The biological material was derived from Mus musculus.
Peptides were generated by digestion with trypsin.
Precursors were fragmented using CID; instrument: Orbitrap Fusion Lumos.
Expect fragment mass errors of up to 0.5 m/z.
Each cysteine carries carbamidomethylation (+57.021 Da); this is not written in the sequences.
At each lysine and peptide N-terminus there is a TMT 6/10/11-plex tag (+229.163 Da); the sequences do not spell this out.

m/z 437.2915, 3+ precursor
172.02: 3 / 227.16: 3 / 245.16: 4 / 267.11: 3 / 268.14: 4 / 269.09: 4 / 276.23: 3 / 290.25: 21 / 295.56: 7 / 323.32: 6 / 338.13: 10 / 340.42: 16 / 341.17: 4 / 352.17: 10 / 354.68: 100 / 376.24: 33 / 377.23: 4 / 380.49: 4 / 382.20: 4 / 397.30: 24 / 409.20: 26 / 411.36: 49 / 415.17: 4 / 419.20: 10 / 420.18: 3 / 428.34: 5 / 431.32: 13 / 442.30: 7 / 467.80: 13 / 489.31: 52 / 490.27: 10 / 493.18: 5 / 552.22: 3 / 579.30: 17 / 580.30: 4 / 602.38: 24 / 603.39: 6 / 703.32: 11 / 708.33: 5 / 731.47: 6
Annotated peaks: 245.16: y2++; 290.25: b3++ or y5+++; 354.68: b4++; 376.24: y1+; 377.23: y1+ 13C; 411.36: b5++; 431.32: prec-H2O+++; 442.30: b2+; 467.80: b6++; 489.31: y2+; 490.27: y2+ 13C; 579.30: b3+; 580.30: b3+ 13C; 602.38: y3+; 603.39: y3+ 13C; 708.33: b4+; 731.47: y4+
Proposed sequence: IVHEILK
Confidence: 95%
Molecular formula: C56[13C]8H110N12[15N]2O14; Mass error: -0.6 ppm; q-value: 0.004; Order not shown by the fragments: I1-V2